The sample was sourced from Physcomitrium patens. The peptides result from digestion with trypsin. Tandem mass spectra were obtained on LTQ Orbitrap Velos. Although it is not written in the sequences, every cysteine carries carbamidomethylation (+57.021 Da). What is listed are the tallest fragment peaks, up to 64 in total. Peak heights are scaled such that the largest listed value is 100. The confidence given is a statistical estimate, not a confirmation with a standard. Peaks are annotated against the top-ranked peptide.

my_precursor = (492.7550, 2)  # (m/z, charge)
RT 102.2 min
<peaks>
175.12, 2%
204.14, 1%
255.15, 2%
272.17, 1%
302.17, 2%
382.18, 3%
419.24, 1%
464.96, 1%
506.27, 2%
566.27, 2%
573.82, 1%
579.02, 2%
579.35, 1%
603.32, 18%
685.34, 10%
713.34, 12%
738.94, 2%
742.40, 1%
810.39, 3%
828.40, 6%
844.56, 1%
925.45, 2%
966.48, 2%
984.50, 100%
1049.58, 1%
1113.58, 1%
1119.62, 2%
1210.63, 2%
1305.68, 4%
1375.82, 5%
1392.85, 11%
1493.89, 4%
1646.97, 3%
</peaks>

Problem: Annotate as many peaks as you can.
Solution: y1 at 175.12, y2-17 at 255.15, y2 at 272.17, y5^2 at 302.17, b3 at 382.18, y3 at 419.24, y4 at 506.27, b5 at 566.27, y5 at 603.32, a6 at 685.34, b6 at 713.34, y6-17 at 742.40, b7 at 810.39, prec at 984.50

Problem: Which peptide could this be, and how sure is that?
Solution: [-17.0265]-QNRPSFPR - secure

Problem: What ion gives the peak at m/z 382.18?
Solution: The ion b3 accounts for m/z 382.18: the first 3 residues (QNR), charge 1+.

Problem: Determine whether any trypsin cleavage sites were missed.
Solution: Missed sites: 0.

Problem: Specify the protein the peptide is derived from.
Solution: RRM domain-containing protein (LOC112289952, A0A2K1JQ71), residues 175 to 182.

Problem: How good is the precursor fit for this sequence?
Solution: The calculated value is m/z 492.7541, and the resulting error is +1.8 ppm.